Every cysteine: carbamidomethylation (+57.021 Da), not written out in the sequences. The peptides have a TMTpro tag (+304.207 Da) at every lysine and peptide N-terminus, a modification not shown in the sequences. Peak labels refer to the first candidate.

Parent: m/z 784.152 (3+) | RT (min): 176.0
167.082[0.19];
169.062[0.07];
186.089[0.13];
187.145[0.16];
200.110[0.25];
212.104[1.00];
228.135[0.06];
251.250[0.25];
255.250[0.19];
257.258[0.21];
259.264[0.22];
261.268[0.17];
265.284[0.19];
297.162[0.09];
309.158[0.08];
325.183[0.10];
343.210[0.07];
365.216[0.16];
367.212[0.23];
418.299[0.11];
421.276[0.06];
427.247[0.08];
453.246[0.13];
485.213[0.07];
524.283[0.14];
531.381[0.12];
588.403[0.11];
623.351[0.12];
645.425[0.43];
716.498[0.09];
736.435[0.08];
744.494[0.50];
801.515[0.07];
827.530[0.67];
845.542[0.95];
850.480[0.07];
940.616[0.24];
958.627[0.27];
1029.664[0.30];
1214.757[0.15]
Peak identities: b1 at 418.30, b2 at 531.38, b3 at 588.40, b4 at 645.43, b5 at 744.49, b6 at 845.54, b7 at 958.63, b8 at 1029.66, b6-H2O at 827.53, b7-H2O at 940.62, a5 at 716.50, int. QG at 186.09, int. PN at 212.10, int. NI at 228.14, int. PNIQ at 453.25, int. PNIQA at 524.28, int. PNIQAV at 623.35
Match: LLGGVTIAQGGVLPNIQAVLL (90%)
Modified residues: only the fixed ones
Formula: C102[13C]7H189N25[15N]2O29
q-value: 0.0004

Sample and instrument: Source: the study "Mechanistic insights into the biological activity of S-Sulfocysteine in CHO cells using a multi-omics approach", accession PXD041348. Species of origin: Cricetulus griseus. Sample details: run type: fraction series; strain: CHO-K1 GS; material: cells; extract: tryptic peptides, high pH reversed-phase fraction; fraction: fraction 4. Digestion was done with trypsin. Instrument: timsTOF Pro.